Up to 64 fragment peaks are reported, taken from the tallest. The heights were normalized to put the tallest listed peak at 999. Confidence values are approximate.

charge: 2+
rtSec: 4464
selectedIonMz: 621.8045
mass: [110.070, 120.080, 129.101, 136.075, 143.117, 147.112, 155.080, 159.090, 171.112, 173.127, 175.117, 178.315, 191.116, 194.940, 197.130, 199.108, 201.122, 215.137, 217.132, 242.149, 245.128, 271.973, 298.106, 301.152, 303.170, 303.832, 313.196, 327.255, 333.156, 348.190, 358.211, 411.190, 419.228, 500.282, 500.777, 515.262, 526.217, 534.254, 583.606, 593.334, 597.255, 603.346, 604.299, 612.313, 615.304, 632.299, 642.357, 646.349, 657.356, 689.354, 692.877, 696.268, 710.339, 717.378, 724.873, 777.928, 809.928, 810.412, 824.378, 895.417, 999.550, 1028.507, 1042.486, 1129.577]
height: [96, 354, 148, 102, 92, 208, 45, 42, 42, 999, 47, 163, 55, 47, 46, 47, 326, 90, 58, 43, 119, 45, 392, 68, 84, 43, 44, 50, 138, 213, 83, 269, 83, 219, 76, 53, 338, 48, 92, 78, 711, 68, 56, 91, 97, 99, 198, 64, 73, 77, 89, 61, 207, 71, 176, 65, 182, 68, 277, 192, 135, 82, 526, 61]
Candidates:
1) SIFANIADIC[Trioxidation]K (0.80)
2) SIFANIADLC[Trioxidation]K (0.10)
Measured neutral mass: 1241.594 Da
Peak annotations, assuming the first: 173.127 [a_2], 597.255 [y_5], 1042.486 [y_9], 298.106 [y_2], 120.080 [imm(F)], 526.217 [y_4], 201.122 [b_2], 824.378 [y_7], 411.190 [y_3], 348.190 [b_3], 147.112 [y_1], 710.339 [y_6], 895.417 [y_8], 129.101 [y_1-H2O], 333.156 [int(FAN)], 419.228 [b_4], 646.349 [b_6], 515.262 [b_5-H2O]

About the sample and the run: Species in the dataset: Yarrowia lipolytica and Rhodotorula toruloides. Conditions of this sample: strain: IFO0880; material: cells; method: label-free data-dependent acquisition, Orbitrap Fusion Lumos. Protein digestion was performed with trypsin. MS/MS fragmentation: HCD.